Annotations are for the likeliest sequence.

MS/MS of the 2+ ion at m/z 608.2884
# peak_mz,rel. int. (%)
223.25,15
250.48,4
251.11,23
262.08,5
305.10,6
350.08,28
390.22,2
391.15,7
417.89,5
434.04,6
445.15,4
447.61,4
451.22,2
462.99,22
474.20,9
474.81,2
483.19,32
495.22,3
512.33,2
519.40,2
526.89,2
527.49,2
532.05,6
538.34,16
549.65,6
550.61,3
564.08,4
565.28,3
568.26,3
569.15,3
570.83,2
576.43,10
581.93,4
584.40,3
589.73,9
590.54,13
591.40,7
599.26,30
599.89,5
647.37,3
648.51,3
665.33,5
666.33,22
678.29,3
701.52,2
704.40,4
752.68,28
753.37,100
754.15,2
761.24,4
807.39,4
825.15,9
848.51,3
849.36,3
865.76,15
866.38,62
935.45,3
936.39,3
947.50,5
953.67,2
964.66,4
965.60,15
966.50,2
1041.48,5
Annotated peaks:
y(2) +SR: 262.08
y(3) +Q(+0.98): 391.15
y(4) +M(+15.99): 538.34
y(5) +Q: 666.33
y(6) +S: 753.37
y(7) +L: 866.38
y(8) +V: 965.60
y(8)^2+: 483.19
b(2) +SY: 251.11
b(3) +V: 350.08
b(4) +L: 462.99
b(6) +SQ: 678.29
b(7) +M(+15.99): 825.15
b(9) +Q(+0.98)S: 1041.48
y(7)-18: 848.51
y(8)-18: 947.50
y(8)-18^2+: 474.20
b(4)-18: 445.15
b(7)-18: 807.39
a(2): 223.25
precursor-18^2+: 599.26
y(8) isotope: 966.50
Suggested sequence: SYVLSQM(+15.99)Q(+0.98)SR
Confidence in the match: fairly confident
Molecular formula: C50H82N14O19S
Error: +1.7 ppm
Cleavages seen: 8 of 9
Residues the ladder does not order: S1-Y2

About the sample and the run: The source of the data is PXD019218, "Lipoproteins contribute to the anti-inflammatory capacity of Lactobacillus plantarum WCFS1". The specimen is from Lactiplantibacillus plantarum WCFS1. The sample: strain: WCFS1; material: culture supernatant proteins; medium: chemically defined medium; extract: TCA precipitation, SDS-PAGE gel slices; genotype: lgt deletion mutant; fraction: gel slice 1. Protein cleavage by trypsin. Note that the data were acquired on LTQ Orbitrap with CID fragmentation. The fragment scans are low resolution (about ±0.5 m/z).